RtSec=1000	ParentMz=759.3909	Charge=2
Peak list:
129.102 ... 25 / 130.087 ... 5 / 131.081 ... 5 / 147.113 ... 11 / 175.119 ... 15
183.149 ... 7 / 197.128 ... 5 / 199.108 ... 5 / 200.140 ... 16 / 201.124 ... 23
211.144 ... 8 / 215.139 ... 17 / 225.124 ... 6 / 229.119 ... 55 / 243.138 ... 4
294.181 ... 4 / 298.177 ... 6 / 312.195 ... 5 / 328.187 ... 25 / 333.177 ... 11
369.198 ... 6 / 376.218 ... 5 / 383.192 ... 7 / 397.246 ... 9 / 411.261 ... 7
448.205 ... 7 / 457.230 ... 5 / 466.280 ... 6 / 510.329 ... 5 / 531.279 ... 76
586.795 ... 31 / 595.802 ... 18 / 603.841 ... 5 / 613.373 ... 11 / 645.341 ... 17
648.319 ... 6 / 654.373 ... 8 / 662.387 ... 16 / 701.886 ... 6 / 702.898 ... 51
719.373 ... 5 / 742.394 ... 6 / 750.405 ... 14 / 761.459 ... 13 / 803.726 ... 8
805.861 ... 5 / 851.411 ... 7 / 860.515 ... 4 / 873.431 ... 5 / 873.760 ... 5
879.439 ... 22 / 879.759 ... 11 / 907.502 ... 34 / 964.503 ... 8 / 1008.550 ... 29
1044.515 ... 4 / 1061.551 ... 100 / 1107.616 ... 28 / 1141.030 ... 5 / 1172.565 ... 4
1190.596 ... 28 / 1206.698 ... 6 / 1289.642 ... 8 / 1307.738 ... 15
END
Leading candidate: DLVEPLN(-nh3)GAKEGHR - favoured
What each peak is: {"y(1)": 175.119, "y(3)": 369.198, "y(8)": 851.411, "y(9)": 964.503, "y(10)": 1061.551, "y(10)^2": 531.279, "y(11)": 1190.596, "y(11)^2": 595.802, "y(12)^2": 645.341, "b(2)": 229.119, "b(3)": 328.187, "b(4)": 457.230, "y(10)-NH3": 1044.515, "y(11)-H2O^2": 586.795, "a(2)": 201.124, "int(PL-CO)": 183.149, "int(AK)": 200.140, "int(PL)": 211.144}

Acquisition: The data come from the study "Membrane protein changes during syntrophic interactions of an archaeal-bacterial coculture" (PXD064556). Species listed for the study: Nitratidesulfovibrio vulgaris str. Hildenborough and Methanococcus maripaludis S2. Conditions of this sample: treatment: monoculture; material: whole cells; medium: CCMA medium, anaerobic, 37 °C; time: stationary phase. The enzyme used for digestion was trypsin. Instrument: Orbitrap Exploris 480 (fragmentation by HCD).